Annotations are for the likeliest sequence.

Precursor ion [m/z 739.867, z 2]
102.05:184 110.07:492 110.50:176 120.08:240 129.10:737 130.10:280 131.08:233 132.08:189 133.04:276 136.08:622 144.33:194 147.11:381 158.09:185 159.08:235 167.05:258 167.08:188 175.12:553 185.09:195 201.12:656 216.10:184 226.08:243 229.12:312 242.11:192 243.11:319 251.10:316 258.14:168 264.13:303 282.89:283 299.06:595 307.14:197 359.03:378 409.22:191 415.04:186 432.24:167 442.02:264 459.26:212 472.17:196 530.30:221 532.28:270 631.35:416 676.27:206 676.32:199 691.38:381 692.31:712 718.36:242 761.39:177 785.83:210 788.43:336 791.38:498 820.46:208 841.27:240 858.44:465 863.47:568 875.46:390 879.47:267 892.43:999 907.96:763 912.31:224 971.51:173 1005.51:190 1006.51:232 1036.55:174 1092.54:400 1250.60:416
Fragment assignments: 175.12 [y1 +R], 532.28 [y6], 692.31 [y7 +C[+57.0215]], 791.38 [y8 +V], 892.43 [y9 +T], 1005.51 [y10 +L], 1092.54 [y11 +S], 1250.60 [y13 +GT], 229.12 [b2 +VE], 158.09 [y1-17], 201.12 [a2], 258.14 [a3], 216.10 [internal GTG], 102.05 [Imm-E], 133.04 [Imm-C(cam)], 1006.51 [y10 iso1]
Best match: VEGTSLTVC[+57.0215]GTGAAR
Estimated confidence: firm, 99%
Runners-up: -
PTMs: carbamidomethylation on C9; Chemical formula: C59H103N19O23S; Theoretical neutral mass: 1477.7195 Da; Intensity explained: 30%; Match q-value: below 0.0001; Protein match: GDP-L-fucose synthase (GFUS, A0A671UWY8); Precursor neutral mass: 1477.719 Da; Order not fixed by the main ion series: V1-E2, G3-T4, G10-A14

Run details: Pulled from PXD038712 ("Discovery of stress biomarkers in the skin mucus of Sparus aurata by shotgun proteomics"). The sample originates from Sparus aurata. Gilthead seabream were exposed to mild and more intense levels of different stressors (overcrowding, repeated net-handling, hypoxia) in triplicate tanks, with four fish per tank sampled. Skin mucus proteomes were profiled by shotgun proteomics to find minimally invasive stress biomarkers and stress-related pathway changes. Digest: trypsin. Measured on Q Exactive.